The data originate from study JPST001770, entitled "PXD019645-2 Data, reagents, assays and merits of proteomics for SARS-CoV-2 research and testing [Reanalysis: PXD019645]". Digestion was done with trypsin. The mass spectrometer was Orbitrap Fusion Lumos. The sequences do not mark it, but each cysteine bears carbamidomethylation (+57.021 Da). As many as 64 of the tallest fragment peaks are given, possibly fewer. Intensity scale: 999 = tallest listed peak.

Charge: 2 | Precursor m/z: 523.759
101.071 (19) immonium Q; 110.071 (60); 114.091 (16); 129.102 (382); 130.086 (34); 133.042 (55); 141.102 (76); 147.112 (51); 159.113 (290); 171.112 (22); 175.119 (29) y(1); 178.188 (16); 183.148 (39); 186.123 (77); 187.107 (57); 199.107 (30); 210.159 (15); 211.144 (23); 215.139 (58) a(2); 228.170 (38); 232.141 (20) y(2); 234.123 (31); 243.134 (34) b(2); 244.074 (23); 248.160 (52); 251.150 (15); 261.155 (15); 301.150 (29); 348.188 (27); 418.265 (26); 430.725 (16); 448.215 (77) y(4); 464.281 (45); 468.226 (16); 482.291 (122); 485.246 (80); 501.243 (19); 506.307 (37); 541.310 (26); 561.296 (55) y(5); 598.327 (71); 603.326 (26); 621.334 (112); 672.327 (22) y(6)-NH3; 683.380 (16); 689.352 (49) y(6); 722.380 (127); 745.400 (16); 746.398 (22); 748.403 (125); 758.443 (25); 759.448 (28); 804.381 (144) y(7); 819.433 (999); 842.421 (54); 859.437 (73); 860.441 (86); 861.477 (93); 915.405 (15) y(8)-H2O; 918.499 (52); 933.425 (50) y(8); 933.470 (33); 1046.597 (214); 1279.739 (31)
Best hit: LEDQLSEGR
Certainty: probable, 90%
Molecular formula: C42H71N13O18
Share of listed intensity explained: 12%
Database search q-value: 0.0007